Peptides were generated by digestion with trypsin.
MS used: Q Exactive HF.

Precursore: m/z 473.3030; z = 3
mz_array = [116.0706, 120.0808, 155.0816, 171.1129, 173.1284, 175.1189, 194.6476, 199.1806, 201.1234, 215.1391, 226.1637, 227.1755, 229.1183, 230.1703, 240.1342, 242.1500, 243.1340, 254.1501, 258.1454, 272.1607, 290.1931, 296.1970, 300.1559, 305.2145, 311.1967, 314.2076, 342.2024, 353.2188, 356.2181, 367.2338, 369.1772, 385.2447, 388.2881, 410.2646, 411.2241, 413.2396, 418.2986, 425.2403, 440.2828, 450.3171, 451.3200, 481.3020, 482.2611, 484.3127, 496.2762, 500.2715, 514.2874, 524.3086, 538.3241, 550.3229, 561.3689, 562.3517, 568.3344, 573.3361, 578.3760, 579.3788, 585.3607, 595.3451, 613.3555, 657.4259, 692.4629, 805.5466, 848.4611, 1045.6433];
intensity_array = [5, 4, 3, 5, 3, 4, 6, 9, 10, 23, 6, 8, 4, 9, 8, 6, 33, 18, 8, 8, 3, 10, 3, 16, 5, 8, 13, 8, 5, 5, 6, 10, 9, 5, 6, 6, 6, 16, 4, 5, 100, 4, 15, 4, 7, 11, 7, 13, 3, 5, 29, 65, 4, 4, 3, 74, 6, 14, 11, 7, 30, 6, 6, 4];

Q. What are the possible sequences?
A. LEVASLLLQK[+304.2071]
Match probability: 99%

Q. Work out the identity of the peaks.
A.
| m/z | ion |
|---|---|
| 451.3200 | y_1 +K[+304.2071] |
| 226.1637 | y_1^2 |
| 579.3788 | y_2 +Q |
| 290.1931 | y_2^2 |
| 692.4629 | y_3 +L |
| 805.5466 | y_4 +L |
| 243.1340 | b_2 +LE |
| 342.2024 | b_3 +V |
| 413.2396 | b_4 +A |
| 500.2715 | b_5 +S |
| 613.3555 | b_6 +L |
| 561.3689 | y_2-H2O |
| 562.3517 | y_2-NH3 |
| 482.2611 | b_5-H2O |
| 595.3451 | b_6-H2O |
| 215.1391 | a_2 |
| 314.2076 | a_3 |
| 385.2447 | a_4 |
| 585.3607 | a_6 |
| 171.1129 | internal VA |
| 173.1284 | internal SL-CO |
| 199.1806 | internal LL-CO |
| 201.1234 | internal SL |
| 227.1755 | internal LL |
| 229.1183 | internal EV |
| 240.1342 | internal VAS-H2O |
| 242.1500 | internal LQ |
| 254.1501 | internal ASL-H2O |
| 258.1454 | internal VAS |
| 272.1607 | internal ASL |
| 300.1559 | internal EVA |
| 305.2145 | tag ion |

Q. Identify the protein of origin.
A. Ankyrin-3 (Ank3, O70511), residues 586 to 595; it is shared, with other genes numbering 1.

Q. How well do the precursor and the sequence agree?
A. Calculation gives m/z 473.3032, hence an error of -0.3 ppm.

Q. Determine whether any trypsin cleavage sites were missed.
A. None present.

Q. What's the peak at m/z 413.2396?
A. m/z: 413.2396 | Ion: b_4 | Description: the first 4 residues (LEVA), charge 1+